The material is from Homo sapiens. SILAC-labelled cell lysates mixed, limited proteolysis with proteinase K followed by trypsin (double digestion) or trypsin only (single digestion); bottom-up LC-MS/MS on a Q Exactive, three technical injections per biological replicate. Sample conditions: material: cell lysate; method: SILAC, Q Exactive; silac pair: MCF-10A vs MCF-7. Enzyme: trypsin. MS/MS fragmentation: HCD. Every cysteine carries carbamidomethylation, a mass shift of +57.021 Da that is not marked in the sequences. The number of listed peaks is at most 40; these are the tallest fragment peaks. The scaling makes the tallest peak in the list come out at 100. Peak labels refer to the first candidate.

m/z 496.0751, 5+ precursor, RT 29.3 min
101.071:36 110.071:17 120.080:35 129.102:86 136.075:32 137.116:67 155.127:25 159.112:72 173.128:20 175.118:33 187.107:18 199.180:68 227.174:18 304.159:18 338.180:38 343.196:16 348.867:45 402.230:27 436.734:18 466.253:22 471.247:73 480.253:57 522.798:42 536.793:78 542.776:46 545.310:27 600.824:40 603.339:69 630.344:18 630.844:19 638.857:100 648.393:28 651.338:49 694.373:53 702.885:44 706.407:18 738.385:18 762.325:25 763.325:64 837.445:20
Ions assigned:
175.118	y1
338.180	y2
603.339	y9++
638.857	y10++
702.885	y11++
436.734	b7++
480.253	b8++
536.793	b9++
600.824	b10++
630.344	y10-NH3++
694.373	y11-NH3++
471.247	b8-H2O++
101.071	imm. Q
136.075	imm. Y
630.844	y10-NH3++ isotope
Best candidate: RRNKSTESLQANVQRLKEYR (90%)
Formula: C103H178N38O33; Share of listed intensity explained: 44%; Bonds covered: 7 of 19; Protein's organism: Homo sapiens; Stretches of unproven order: R1-E7, N12-E18